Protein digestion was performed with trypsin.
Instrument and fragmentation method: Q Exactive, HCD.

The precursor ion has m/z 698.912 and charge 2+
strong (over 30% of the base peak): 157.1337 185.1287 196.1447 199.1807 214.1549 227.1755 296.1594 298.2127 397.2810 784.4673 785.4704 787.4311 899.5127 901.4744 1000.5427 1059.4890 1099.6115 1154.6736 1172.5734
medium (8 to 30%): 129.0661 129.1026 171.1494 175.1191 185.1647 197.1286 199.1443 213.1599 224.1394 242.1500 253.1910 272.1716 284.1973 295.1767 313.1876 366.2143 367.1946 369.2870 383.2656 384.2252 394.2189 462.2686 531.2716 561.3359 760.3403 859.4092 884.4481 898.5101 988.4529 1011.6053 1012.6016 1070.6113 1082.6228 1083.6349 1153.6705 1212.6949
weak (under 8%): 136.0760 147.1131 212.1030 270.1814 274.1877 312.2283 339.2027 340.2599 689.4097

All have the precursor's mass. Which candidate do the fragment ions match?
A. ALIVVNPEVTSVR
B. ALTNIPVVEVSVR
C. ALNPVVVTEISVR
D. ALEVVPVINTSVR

Candidate A, ALIVVNPEVTSVR. Per candidate, the matched b and y ions number 13 for A, 4 for B, 4 for C and 6 for D.

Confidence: 0.99
What each peak is: 175.12 = y(1)+; 274.19 = y(2)+; 462.27 = y(4)+; 561.34 = y(5)+; 787.43 = y(7)+; 394.22 = y(7)++; 901.47 = y(8)+; 1000.54 = y(9)+; 1099.61 = y(10)+; 1212.69 = y(11)+; 185.13 = b(2)+; 298.21 = b(3)+; 397.28 = b(4)+; 884.45 = y(8)-NH3+; 157.13 = a(2)+; 369.29 = a(4)+; 171.15 = internal VV-CO; 185.16 = internal IV-CO; 199.14 = internal VV; 212.10 = internal NP; 213.16 = internal IV; 312.23 = internal IVV; 313.19 = internal VVN
Another precursor seems to contribute: LIIAEVNDQMPR/2 at m/z 699.87, with 227.18 = b(2)+; 272.17 = y(2)+; 340.26 = b(3)+; 531.27 = y(4)+; 760.34 = y(6)+; 859.41 = y(7)+; 988.45 = y(8)+; 1059.49 = y(9)+; 1172.57 = y(10)+